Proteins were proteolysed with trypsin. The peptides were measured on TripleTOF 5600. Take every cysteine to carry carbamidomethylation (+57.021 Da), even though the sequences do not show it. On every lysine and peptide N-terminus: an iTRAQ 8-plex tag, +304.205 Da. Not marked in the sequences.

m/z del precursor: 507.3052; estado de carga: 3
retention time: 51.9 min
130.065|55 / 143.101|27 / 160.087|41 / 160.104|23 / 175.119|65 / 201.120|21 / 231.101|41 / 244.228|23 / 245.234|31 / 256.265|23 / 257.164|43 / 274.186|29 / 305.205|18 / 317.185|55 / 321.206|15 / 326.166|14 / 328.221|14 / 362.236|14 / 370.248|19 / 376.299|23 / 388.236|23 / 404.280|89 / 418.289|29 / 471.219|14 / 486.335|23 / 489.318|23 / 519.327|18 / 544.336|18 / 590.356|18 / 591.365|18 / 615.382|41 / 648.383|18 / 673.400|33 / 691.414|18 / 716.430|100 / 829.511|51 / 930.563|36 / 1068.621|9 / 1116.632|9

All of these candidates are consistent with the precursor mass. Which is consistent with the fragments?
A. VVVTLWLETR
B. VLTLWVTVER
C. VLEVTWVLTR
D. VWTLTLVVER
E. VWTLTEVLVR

E, that is, VWTLTEVLVR.

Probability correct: 99%
Annotated peaks: y1+ at 175.119; y2-NH3+ at 257.164; y2+ at 274.186; y3-NH3+ at 370.248; b1+ at 404.280; y4+ at 486.335; b2+ at 590.356; y5+ at 615.382; b3-H2O+ at 673.400; b3+ at 691.414; y6+ at 716.430; y7+ at 829.511; y8+ at 930.563; y9+ at 1116.632